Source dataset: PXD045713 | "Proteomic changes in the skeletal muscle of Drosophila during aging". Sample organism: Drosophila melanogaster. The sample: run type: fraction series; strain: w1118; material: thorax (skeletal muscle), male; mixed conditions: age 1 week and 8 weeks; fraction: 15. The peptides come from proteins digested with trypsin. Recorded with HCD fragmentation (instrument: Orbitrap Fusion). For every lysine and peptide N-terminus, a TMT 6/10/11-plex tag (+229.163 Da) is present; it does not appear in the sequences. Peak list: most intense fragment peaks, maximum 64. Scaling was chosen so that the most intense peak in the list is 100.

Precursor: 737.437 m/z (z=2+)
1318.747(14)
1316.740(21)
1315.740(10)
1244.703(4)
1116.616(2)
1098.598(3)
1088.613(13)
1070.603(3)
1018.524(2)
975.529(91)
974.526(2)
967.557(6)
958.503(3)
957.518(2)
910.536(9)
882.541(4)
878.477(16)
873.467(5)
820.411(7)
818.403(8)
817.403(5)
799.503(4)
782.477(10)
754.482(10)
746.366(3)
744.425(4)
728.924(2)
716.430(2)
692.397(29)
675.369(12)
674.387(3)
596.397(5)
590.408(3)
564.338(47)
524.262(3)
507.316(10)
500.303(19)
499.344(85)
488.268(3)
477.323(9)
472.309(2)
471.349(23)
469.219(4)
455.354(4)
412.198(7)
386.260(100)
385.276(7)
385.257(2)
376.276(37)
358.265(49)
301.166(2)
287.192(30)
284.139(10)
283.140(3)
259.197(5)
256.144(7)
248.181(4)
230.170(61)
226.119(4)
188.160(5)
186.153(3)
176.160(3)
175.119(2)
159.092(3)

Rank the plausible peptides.
GVLPWQGMK (almost certain, 99%)

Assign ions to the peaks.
{"y1": 376.276, "y2": 507.316, "y3": 564.338, "y4": 692.397, "y5": 878.477, "y6": 975.529, "y6++": 488.268, "y7": 1088.613, "b1": 287.192, "b2": 386.260, "b3": 499.344, "b4": 596.397, "b5": 782.477, "b6": 910.536, "b7": 967.557, "b8": 1098.598, "y4-H2O": 674.387, "y4-NH3": 675.369, "y6-NH3": 958.503, "a1": 259.197, "a2": 358.265, "a3": 471.349, "a5": 754.482, "a6": 882.541, "a8": 1070.603, "prec-NH3++": 728.924, "internal PW-CO": 256.144, "internal PW": 284.139, "internal PWQ": 412.198, "internal PWQG": 469.219, "immonium W": 159.092, "whole tag": 230.170}